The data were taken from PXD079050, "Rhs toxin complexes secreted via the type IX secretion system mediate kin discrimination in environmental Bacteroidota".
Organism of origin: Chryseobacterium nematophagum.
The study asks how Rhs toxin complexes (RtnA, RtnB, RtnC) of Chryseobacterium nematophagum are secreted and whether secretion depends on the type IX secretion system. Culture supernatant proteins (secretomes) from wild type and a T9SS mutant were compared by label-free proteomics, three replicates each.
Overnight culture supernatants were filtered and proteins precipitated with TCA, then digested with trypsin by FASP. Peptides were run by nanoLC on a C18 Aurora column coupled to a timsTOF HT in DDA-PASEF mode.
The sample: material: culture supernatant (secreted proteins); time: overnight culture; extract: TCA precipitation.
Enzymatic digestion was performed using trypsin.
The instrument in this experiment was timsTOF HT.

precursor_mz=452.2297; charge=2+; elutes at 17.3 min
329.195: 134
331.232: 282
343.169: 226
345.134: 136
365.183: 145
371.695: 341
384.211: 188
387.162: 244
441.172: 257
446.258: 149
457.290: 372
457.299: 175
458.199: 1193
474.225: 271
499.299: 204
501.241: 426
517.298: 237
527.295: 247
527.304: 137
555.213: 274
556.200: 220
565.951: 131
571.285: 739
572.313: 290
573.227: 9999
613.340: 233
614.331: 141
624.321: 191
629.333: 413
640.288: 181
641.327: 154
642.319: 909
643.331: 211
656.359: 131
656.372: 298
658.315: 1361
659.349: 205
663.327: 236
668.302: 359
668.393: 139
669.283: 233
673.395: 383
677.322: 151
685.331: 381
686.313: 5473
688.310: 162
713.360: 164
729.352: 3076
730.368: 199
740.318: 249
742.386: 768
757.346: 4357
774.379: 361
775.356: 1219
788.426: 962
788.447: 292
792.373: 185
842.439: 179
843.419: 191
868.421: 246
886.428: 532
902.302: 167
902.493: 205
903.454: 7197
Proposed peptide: DDRADLAK (0.99)
Modifications: none; Theoretical neutral mass: 902.4458 Da; Error: -1.0 ppm; Matched intensity: 74%; Backbone bonds with an ion: 7 of 7; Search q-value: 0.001; Measured neutral mass: 902.445 Da; Order not shown by the fragments: none
Assignments: 573.23 b5+; 903.45 p+; 686.31 b6+; 757.35 b7+; 729.35 a7+; 658.32 a6+; 458.20 b4+; 788.43 y7+; 673.40 y6+; 668.30 b6-H2O+; 656.37 y6-NH3+; 331.23 y3+; 555.21 b5-H2O+; 441.17 b4-NH3+; 740.32 b7-NH3+; 387.16 b3+; 517.30 y5+; 669.28 b6-NH3+; 556.20 b5-NH3+; 446.26 y4+